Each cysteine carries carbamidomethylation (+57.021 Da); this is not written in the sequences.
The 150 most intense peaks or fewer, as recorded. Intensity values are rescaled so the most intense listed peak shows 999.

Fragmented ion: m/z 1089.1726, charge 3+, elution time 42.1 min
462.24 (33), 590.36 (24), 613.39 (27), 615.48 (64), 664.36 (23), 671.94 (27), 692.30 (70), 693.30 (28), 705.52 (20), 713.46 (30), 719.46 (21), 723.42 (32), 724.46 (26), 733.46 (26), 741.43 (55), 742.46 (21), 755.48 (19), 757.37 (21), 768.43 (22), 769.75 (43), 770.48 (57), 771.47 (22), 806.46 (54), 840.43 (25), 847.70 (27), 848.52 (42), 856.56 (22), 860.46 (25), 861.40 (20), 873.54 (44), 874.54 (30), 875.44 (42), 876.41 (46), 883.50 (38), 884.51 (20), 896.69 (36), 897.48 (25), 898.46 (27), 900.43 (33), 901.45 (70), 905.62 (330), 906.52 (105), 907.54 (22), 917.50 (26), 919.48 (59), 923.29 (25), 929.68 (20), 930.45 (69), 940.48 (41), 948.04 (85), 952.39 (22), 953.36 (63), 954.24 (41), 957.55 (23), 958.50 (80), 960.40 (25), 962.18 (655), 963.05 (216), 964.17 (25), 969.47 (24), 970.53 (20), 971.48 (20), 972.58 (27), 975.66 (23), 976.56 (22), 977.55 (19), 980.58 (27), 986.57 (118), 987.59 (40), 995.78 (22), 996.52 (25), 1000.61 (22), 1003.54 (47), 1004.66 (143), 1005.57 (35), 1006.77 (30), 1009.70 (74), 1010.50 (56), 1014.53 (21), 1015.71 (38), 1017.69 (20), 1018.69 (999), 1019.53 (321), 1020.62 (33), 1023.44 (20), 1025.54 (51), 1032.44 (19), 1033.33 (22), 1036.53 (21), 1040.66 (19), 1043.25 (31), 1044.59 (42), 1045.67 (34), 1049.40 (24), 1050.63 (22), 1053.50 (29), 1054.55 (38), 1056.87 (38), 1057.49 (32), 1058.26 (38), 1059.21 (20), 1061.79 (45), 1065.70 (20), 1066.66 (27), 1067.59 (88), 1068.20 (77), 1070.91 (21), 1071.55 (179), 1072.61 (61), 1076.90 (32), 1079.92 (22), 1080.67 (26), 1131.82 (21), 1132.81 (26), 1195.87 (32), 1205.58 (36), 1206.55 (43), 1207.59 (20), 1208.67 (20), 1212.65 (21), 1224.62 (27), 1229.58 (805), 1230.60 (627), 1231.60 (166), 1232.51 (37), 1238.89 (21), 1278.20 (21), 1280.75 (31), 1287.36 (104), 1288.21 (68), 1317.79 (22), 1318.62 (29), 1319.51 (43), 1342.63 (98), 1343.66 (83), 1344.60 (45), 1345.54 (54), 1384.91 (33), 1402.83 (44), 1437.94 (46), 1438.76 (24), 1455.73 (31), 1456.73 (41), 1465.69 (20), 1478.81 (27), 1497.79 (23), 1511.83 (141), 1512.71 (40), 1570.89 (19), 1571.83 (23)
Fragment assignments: y4+ 462.24; y8+ 875.44; y9+ 1003.54; y11+ 1229.58; y12+ 1342.63; y13+ 1455.73; y14+ 1570.89; b8+ 806.46; b13+ 1319.51; b17++ 905.62; b18++ 962.18; b19++ 1018.69; b20++ 1067.59; b28++ 1511.83; y9-NH3+ 986.57; y9-NH3+ isotope 987.59; y12+ isotope 1343.66; y14+ isotope 1571.83
Best match: QEAADGHPAMSSHFTQDLLPEQGIQDAFPK, probability 0.90
Modified residues: none | Molecular formula: C142H213N39O48S | Monoisotopic mass: 3264.5146 Da | Bonds covered: 11 of 29 | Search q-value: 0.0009 | Order not shown by the fragments: Q1-P8, A9-H13, F14-Q16, G23-D26, A27-F28, P29-K30

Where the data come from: The sample: run type: standard; material: synthetic tryptic peptide pool. Instrument: Orbitrap Fusion ETD; fragmentation: CID. Low-resolution MS/MS; allow 0.5 m/z on fragment masses. Source: synthetic peptides.